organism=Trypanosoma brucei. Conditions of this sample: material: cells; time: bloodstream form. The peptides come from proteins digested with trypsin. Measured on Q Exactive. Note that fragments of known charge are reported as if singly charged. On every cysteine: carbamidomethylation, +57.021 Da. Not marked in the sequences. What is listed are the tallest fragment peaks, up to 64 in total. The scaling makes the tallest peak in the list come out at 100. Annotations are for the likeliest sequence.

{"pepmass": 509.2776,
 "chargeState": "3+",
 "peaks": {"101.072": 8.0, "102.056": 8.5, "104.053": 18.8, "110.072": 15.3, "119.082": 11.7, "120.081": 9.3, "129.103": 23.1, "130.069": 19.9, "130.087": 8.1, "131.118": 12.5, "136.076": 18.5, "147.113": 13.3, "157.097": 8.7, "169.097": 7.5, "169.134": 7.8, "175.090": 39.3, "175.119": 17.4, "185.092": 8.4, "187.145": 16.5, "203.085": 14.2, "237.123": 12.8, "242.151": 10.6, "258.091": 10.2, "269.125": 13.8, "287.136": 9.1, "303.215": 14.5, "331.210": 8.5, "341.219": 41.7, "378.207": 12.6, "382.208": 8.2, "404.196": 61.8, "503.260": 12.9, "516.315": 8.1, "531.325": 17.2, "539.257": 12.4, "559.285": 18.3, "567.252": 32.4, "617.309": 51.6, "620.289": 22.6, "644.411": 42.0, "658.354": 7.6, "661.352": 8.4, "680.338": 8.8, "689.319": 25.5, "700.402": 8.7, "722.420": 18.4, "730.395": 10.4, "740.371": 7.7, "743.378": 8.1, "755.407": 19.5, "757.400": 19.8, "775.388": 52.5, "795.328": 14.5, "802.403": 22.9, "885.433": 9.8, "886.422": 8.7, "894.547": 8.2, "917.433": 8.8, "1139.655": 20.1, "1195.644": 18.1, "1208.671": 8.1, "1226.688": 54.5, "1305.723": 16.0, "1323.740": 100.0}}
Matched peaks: y1 (147.11), y2 (303.22), y4 (531.33), y5 (644.41), y7 (894.55), y10 (1139.66), y11 (1226.69), y12 (1323.74), b2 (203.09), y1-H2O (129.10), y1-NH3 (130.09), y11-H2O (1208.67), y12-H2O (1305.72), a2 (175.09), int PSSGTH (567.25), Imm-M (104.05), Imm-H (110.07)
Sequence: MAPSSGTHIIIDRK, probability 99%
Chemical formula: C65H112N20O20S | Mass error: +1.8 ppm | Intensity explained: 37% | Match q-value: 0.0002 | Source protein: Glycerol-3-phosphate dehydrogenase (Tb11.02.5280, Q384S7) | Precursor neutral mass: 1524.811 Da | Order taken from the database: M1-A2, S5-T7, H8-I9, I11-D12